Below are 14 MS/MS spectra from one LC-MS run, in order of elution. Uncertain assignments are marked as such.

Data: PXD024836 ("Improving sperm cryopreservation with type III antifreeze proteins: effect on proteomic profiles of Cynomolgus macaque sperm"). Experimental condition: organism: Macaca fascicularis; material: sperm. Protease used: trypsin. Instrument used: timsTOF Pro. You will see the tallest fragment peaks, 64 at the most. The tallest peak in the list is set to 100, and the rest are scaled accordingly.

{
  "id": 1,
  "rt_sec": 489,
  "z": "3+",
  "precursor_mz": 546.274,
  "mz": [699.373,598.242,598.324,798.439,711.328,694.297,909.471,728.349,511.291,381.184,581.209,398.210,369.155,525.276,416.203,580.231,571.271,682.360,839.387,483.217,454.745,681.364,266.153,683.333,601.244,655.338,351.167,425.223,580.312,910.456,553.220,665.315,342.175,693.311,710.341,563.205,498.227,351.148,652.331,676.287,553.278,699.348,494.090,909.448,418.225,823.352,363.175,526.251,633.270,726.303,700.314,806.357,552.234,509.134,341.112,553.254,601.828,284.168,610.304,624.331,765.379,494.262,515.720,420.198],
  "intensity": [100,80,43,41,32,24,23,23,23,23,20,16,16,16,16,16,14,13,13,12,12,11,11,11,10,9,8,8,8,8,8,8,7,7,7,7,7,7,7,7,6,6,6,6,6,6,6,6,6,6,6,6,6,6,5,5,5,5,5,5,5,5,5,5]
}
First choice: E[Dehydrated]KENDLQVTSLNHK
Confidence: likely, 70%
Not ruled out: EKE[Dehydrated]NDLQVTSLNHK - long shot, 10%; EKEND[Dehydrated]LQVTSLNHK - long shot, 5%
The site of the modification is ambiguous.
Fragment annotation for the leading candidate:
284.168 y(2)
351.167 b(3)-H2O
381.184 y(3)-NH3
398.210 y(3)
420.198 b(7)²⁺
454.745 y(8)-H2O²⁺
483.217 b(4)
494.262 y(4)-NH3
511.291 y(4)
580.231 b(5)-H2O
580.312 y(5)-H2O
581.209 b(5)-NH3
598.242 b(5)
598.324 y(5)
681.364 y(6)-H2O
683.333 a(6)
693.311 b(6)-H2O
694.297 b(6)-NH3
699.348 y(12)²⁺
699.373 y(6)
711.328 b(6)
798.439 y(7)
839.387 b(7)
909.471 y(8)-NH3

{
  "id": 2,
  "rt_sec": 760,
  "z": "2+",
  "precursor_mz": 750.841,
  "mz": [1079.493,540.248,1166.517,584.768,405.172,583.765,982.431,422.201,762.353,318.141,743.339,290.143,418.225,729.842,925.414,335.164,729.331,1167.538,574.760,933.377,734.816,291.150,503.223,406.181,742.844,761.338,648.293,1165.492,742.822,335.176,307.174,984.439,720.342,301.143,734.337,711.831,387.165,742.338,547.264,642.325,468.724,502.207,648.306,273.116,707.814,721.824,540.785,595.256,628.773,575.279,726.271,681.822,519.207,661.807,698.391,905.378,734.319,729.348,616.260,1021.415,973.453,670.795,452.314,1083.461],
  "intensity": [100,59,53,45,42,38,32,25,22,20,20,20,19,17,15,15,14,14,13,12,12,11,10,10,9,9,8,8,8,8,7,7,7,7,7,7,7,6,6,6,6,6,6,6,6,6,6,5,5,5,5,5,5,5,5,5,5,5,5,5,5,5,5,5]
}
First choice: K[Carbamyl]YSPGYNTEVGDK
Confidence: likely, 80%
Not ruled out: [Carbamyl]-KYSPGYNTEVGDK - long shot, 10%
The site of the modification is ambiguous.
Fragment annotation for the leading candidate:
301.143 y(3)-H2O
307.174 a(2)
318.141 b(2)-NH3
335.164 b(2)
405.172 b(3)-NH3
418.225 y(4)
422.201 b(3)
540.248 y(10)²⁺
547.264 y(5)
574.760 y(11)-H2O²⁺
583.765 y(11)²⁺
648.306 y(6)
742.338 p-NH3²⁺
742.844 p-NH3²⁺ iso1
762.353 y(7)
925.414 y(8)
982.431 y(9)
1079.493 y(10)
1083.461 b(9)
1165.492 b(10)-NH3
1166.517 y(11)

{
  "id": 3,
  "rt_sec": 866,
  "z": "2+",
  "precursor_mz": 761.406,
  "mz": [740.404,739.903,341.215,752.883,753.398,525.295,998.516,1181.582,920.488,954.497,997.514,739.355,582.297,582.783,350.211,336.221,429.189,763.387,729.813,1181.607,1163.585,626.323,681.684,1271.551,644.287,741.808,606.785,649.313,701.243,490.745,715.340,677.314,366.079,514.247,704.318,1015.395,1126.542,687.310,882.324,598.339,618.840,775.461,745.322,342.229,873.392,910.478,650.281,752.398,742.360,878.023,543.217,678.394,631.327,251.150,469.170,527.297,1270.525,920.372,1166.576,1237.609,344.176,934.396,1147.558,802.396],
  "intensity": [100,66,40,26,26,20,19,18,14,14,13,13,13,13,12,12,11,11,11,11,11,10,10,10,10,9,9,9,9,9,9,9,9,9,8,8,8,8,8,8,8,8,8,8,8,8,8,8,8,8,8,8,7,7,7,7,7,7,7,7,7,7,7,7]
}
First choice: unassigned

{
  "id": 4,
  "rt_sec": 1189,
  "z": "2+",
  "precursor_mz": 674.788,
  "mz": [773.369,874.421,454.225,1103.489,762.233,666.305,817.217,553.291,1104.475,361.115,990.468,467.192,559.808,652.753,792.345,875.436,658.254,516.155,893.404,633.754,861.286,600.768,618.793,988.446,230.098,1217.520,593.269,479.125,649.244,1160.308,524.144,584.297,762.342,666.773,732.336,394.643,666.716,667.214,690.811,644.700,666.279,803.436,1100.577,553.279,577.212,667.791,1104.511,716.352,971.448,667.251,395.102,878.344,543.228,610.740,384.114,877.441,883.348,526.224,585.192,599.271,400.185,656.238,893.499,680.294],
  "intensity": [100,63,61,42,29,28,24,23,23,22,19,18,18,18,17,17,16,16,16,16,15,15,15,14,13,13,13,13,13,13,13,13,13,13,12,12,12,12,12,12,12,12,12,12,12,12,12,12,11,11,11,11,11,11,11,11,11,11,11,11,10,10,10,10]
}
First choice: MNDNTGYVSGYK
Confidence: near certain, 99%
Elemental formula: C57H85N15O21S
Fragment annotation:
361.115 b(3)
454.225 y(4)
553.291 y(5)
666.279 p-NH3²⁺
716.352 y(6)
773.369 y(7)
874.421 y(8)
1103.489 y(10)
1217.520 y(11)

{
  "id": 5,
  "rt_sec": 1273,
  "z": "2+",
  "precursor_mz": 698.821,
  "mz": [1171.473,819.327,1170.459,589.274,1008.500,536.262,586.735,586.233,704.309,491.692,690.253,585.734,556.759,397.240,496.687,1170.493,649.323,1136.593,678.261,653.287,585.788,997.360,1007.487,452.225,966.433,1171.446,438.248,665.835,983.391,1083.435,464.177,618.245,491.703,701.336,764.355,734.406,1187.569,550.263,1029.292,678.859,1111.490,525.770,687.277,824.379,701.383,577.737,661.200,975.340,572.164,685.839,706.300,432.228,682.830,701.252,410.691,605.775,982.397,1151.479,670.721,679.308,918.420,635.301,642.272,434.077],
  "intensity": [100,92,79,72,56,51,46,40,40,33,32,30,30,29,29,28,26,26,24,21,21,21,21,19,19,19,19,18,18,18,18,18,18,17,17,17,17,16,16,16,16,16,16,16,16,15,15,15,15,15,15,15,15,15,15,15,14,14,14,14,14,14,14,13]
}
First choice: LISTYDDHYNR
Confidence: near certain, 99%
Elemental formula: C61H89N17O21
Fragment annotation:
397.240 b(4)-H2O
452.225 y(3)
491.703 y(7)²⁺
585.734 y(9)²⁺
586.233 y(9)²⁺ iso1
586.735 y(9)²⁺ iso2
589.274 y(4)
687.277 y(5)-NH3
704.309 y(5)
819.327 y(6)
982.397 y(7)
1083.435 y(8)
1170.493 y(9)

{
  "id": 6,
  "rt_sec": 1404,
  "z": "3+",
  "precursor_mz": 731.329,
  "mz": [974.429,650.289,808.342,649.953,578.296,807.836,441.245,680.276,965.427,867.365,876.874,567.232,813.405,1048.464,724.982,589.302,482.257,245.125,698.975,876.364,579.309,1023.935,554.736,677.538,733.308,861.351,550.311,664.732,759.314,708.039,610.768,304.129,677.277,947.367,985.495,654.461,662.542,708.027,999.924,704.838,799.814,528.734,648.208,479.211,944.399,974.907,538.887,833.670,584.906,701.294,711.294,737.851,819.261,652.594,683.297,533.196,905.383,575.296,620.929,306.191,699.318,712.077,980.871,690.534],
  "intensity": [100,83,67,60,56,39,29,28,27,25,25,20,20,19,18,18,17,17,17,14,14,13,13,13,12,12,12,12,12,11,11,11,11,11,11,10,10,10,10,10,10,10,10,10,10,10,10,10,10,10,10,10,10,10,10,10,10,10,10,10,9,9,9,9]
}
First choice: PFPVHPGTPEC[Carbamidomethyl]C[Carbamidomethyl]THEGLEK
Confidence: very likely, 90%
Elemental formula: C95H142N26O30S2
Fragment annotation:
245.125 b(2)
441.245 b(4)
567.232 y(9)²⁺
575.296 y(5)
578.296 b(5)
589.302 internal-PVHPGT
648.208 internal-PEC[Carbamidomethyl]C[Carbamidomethyl]T
649.953 y(17)³⁺
650.289 y(17)³⁺ iso1
680.276 y(11)²⁺
698.975 y(18)³⁺
759.314 y(13)²⁺
807.836 y(14)²⁺
808.342 y(14)²⁺ iso1
813.405 y(7)
867.365 y(15)-H2O²⁺
876.364 y(15)²⁺
876.874 y(15)²⁺ iso1
965.427 y(17)-H2O²⁺
974.429 y(17)²⁺

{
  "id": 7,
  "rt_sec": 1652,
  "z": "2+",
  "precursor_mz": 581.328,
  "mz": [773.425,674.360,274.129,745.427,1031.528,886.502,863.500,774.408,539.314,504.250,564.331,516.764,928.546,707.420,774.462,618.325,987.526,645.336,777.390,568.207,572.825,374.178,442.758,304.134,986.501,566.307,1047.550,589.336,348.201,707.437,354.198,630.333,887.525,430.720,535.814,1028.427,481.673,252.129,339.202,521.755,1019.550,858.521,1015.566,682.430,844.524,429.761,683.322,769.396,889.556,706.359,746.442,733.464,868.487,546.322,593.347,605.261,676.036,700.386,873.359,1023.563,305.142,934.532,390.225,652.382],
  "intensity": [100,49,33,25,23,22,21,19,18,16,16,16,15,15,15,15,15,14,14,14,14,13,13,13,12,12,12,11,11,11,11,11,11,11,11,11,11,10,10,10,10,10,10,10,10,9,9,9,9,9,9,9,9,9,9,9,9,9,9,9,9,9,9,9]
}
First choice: HPS[Dehydrated]LSIGVLEK
Confidence: very likely, 85%
Not ruled out: other - long shot, 15%
Elemental formula: C53H88N14O15
Fragment annotation:
304.134 b(3)
429.761 y(8)²⁺
504.250 b(5)
572.825 p-NH3²⁺
674.360 b(7)
745.427 y(7)
773.425 b(8)
858.521 y(8)
868.487 b(9)-H2O
886.502 b(9)
1015.566 b(10)

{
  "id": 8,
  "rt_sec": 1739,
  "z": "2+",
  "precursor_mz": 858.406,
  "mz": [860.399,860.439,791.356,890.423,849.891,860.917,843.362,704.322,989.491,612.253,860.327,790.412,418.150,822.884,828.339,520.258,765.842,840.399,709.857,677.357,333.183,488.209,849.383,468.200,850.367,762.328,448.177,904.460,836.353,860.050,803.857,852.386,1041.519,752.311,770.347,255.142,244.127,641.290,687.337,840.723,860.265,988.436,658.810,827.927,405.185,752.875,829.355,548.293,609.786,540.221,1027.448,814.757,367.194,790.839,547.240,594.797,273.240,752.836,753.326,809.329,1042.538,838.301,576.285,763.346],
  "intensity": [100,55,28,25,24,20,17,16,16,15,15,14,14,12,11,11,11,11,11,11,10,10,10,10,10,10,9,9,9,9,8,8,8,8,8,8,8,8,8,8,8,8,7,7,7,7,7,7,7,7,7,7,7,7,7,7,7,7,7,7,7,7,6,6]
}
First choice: GNEFVQHNTWQLSR
Confidence: likely, 80%
Not ruled out: other - long shot, 20%
Fragment annotation:
448.177 b(4)
547.240 b(5)
576.285 y(9)-H2O²⁺
790.412 y(6)
849.891 p-NH3²⁺
904.460 y(7)
1027.448 b(9)
1041.519 y(8)

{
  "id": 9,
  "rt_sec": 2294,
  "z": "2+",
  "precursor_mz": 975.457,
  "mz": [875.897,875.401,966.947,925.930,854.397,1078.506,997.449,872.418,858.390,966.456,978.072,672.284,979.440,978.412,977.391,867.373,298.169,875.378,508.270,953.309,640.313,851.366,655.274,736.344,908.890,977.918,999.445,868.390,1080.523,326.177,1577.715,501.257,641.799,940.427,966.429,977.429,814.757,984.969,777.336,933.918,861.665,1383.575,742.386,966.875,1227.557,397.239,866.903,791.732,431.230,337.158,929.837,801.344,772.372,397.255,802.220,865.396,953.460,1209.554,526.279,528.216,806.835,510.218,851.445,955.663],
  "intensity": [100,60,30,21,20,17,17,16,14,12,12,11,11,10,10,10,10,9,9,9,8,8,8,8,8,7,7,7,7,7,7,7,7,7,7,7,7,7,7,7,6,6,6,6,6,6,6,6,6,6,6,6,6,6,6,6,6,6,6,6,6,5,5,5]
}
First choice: no reliable match

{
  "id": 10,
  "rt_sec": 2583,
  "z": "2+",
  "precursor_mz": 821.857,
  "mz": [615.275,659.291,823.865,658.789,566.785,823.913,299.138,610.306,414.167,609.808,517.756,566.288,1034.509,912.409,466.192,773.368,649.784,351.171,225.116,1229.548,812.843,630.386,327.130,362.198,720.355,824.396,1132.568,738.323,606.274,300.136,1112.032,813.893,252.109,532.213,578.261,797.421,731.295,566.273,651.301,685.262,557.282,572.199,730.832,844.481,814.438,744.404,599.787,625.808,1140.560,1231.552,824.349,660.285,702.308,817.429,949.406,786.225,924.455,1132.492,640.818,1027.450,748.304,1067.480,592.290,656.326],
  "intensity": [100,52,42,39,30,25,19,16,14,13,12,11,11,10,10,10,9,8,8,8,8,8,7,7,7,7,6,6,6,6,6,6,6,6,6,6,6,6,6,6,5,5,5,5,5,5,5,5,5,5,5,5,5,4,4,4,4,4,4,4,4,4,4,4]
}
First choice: YYSPGYS[Phospho]DTLLQR
Confidence: toss-up, 60%
Not ruled out: other - toss-up, 40%
Fragment annotation:
299.138 a(2)
327.130 b(2)
414.167 b(3)
517.756 y(9)-H3PO4²⁺
566.288 y(10)-H3PO4²⁺
606.274 y(10)-H2O²⁺
609.808 y(11)-H3PO4²⁺
610.306 y(11)-H3PO4²⁺ iso1
615.275 y(10)²⁺
630.386 y(5)
649.784 y(11)-H2O²⁺
658.789 y(11)²⁺
659.291 y(11)²⁺ iso1
731.295 b(6)
812.843 p-H2O²⁺
814.438 y(7)-H3PO4
912.409 y(7)
1034.509 y(9)-H3PO4
1132.492 y(9)
1229.548 y(10)

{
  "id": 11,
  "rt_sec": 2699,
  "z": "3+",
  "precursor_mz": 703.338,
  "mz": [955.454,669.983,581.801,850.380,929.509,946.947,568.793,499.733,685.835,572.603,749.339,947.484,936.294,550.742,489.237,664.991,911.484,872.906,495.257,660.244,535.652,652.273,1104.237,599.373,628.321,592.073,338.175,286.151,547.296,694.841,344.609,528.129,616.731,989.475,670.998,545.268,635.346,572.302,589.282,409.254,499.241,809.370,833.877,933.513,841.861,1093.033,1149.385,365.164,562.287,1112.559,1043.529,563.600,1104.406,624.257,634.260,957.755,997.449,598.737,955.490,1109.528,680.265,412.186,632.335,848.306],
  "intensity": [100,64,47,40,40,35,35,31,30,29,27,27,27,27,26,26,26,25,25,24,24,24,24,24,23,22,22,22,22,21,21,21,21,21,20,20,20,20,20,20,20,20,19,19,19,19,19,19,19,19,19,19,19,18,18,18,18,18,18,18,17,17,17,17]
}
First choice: TPPISC[Carbamidomethyl]GHFVGPGC[Carbamidomethyl]LPHFK
Confidence: long shot, 35%
Not ruled out: other - likely, 65%
Fragment annotation:
841.861 y(15)-NH3²⁺
850.380 b(8)
946.947 y(17)-NH3²⁺
955.454 y(17)²⁺
955.490 y(8)
997.449 b(9)

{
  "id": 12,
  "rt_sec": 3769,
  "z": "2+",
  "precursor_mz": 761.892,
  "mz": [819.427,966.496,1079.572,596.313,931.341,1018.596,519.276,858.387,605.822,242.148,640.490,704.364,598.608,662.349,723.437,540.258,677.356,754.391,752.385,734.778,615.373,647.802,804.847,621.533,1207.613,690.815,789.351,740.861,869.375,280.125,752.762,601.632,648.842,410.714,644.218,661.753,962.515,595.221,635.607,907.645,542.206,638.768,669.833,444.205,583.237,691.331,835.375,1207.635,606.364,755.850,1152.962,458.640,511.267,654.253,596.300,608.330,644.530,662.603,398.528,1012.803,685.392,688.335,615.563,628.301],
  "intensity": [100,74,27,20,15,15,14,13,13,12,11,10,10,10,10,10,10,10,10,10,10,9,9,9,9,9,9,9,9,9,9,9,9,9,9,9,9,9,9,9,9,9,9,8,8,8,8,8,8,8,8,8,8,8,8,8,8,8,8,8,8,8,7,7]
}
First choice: N[Deamidated]SLQLFPNYNLAK
Confidence: likely, 80%
Not ruled out: other - long shot, 20%
Fragment annotation:
444.205 b(4)
540.258 b(5)-NH3
608.330 y(5)
819.427 y(7)
966.496 y(8)
1079.572 y(9)
1207.635 y(10)

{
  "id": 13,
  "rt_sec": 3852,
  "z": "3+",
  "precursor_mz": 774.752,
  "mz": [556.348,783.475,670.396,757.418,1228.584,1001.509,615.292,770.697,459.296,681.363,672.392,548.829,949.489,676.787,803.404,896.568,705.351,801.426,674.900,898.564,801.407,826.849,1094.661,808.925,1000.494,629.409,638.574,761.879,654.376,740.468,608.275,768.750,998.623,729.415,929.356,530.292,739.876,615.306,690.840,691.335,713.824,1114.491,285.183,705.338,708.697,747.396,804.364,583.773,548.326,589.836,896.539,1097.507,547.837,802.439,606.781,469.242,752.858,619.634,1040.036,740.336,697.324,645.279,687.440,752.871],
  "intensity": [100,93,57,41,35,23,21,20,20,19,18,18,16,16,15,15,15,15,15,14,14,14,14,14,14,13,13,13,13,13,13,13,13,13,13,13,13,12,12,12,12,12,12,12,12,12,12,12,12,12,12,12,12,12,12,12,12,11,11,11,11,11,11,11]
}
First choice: FPALTNINENNPTLLNPIK[Carbamyl]R
Confidence: toss-up, 40%
Not ruled out: other - toss-up, 60%
Fragment annotation:
459.296 y(3)
530.292 b(5)
547.837 y(9)²⁺
556.348 y(4)
670.396 y(5)
757.418 b(7)
768.750 p-H2O³⁺
783.475 y(6)
896.568 y(7)
1000.494 b(9)
1094.661 y(9)
1097.507 b(10)-NH3
1228.584 b(11)

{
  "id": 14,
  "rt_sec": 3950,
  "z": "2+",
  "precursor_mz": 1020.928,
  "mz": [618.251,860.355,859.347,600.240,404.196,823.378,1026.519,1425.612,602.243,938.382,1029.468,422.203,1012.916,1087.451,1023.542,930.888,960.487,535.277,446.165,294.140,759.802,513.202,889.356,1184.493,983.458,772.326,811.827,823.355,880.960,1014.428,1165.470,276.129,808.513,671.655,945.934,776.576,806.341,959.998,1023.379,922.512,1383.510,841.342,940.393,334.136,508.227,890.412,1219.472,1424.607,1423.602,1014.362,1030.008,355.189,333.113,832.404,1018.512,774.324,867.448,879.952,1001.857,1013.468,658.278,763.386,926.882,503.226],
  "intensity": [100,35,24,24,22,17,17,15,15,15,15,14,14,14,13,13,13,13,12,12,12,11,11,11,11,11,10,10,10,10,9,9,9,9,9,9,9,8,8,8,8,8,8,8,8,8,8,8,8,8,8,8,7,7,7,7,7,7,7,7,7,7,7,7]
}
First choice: TAC[Carbamidomethyl]LGDPGSPMMC[Carbamidomethyl]QLQQF
Confidence: near certain, 99%
Elemental formula: C84H133N23O28S4
Fragment annotation:
294.140 y(2)
422.203 y(3)
446.165 internal-C[Carbamidomethyl]LGD
503.226 b(5)
535.277 y(4)
600.240 b(6)-H2O
618.251 b(6)
772.326 b(8)
806.341 y(6)-NH3
823.378 y(6)
841.342 b(9)-H2O
859.347 b(9)
938.382 b(10)-H2O
1087.451 b(11)
1165.470 y(9)-NH3
1423.602 y(12)
1424.607 y(12) iso1